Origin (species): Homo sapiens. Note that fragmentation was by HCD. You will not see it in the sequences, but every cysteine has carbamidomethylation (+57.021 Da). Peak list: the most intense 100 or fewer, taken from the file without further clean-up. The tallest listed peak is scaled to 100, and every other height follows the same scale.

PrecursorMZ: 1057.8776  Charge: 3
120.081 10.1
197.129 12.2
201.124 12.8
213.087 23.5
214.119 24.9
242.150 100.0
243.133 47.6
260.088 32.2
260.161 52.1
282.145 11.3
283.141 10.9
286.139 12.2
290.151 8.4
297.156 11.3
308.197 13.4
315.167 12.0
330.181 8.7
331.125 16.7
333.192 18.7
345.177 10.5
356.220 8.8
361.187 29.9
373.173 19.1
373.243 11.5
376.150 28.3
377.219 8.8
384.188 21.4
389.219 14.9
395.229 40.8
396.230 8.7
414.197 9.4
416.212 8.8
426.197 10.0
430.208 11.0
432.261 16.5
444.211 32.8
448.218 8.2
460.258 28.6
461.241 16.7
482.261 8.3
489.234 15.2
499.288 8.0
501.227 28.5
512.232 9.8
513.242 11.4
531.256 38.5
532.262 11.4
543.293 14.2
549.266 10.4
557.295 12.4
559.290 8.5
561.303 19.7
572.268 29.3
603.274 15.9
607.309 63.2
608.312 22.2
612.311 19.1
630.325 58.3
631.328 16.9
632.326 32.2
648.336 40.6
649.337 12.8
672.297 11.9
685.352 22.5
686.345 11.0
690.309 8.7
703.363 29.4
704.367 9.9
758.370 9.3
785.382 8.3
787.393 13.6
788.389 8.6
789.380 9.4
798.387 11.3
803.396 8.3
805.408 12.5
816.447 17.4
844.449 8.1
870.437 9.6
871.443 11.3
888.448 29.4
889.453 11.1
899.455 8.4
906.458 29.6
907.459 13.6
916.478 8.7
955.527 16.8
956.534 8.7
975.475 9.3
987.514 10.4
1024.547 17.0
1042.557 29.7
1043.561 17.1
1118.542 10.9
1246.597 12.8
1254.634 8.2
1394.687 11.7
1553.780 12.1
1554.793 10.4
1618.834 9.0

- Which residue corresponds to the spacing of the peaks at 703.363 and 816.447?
  A residue mass of 113.084, that of leucine or isoleucine (L/I), matches the observed gap of 113.084.

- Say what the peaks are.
  y(2) (260.161) | y(3) (373.243) | y(6) (632.326) | y(7) (703.363) | y(8) (816.447) | y(15) (1618.834) | b(3) (214.119) | b(4) (361.187) | b(5) (460.258) | b(6) (561.303) | b(7) (648.336) | b(10) (955.527) | b(11) (1042.557) | b(13) (1254.634) | b(16) (1553.780) | y(2)-H2O (242.150) | y(2)-NH3 (243.133) | y(3)-NH3 (356.220) | y(7)-H2O (685.352) | b(6)-H2O (543.293) | b(7)-H2O (630.325) | b(11)-H2O (1024.547) | a(4) (333.192) | a(5) (432.261) | int. SGD (260.088) | int. SPP (282.145) | int. TSP (286.139) | int. AAF (290.151) | int. INS-H2O (297.156) | int. PPL (308.197) | int. INS (315.167) | int. ASGD (331.125) | int. SGDL (373.173) | int. PDY (376.150) | int. AAFV (389.219) | int. SPPL (395.229) | int. GDLQ (414.197) | int. PDYI (489.234) | int. PDPTT (512.232) | int. PDYIN (603.274) | int. PPLSPD (607.309) | int. PDYINS (690.309) | imm F (120.081) | int. SPPL 13C (396.230) | int. PPLSPD 13C (608.312) | b(7)-H2O 13C (631.328) | b(7) 13C (649.337) | y(7) 13C (704.367) | b(10) 13C (956.534) | b(11) 13C (1043.561) | b(16) 13C (1554.793)

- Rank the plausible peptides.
  1. AAAFVTSPPLSPDPTTPDYINSLLASGDLQL (prob. 99%)

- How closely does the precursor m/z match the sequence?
  The m/z calculates to 1057.8747, so the error is +2.7 ppm.